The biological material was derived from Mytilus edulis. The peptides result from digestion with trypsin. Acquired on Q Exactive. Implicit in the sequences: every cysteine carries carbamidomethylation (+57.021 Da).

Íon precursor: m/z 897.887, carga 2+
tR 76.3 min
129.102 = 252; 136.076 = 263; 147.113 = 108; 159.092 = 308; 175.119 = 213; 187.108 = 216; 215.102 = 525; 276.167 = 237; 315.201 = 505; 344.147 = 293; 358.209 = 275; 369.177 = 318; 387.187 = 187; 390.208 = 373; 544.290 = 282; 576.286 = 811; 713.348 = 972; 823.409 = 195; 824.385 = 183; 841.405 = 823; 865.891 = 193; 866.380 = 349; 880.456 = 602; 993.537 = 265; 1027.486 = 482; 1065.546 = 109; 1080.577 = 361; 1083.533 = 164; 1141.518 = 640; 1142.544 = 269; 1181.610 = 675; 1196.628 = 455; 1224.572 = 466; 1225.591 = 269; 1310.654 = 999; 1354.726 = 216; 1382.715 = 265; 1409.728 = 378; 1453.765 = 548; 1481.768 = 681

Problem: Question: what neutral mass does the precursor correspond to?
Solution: M = (m/z − 1.00728) × 2 = 1793.759 Da.

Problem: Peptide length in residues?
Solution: It has 13 residues.

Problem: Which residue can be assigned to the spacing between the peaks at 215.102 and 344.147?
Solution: That is a gap of 129.045, so it matches glutamate (E) (residue mass 129.043).

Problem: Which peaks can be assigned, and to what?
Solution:
| m/z | ion |
|---|---|
| 175.12 | y1+ +R |
| 276.17 | y2+ +T |
| 390.21 | y3+ +N |
| 576.29 | y4+ +W |
| 713.35 | y5+ +H |
| 841.41 | y6+ +Q |
| 1027.49 | y7+ +W |
| 1141.52 | y8+ +N |
| 215.10 | b2+ +VD |
| 344.15 | b3+ +E |
| 823.41 | y6-H2O+ |
| 824.39 | y6-NH3+ |
| 1224.57 | y9-CH4SO+ |
| 187.11 | a2+ |
| 865.89 | precursor-CH4SO++ |
| 136.08 | imm Y |
| 159.09 | imm W |

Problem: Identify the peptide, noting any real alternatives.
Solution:
  VDEYM[Oxidation]NWQHWNTR (99%)
Likely also present: VDATVETSLGEKYEVR [z=2] - b4+ 387.19, y7+ 880.46, y8+ 993.54, y10+ 1181.61, y11+ 1310.65, y12+ 1409.73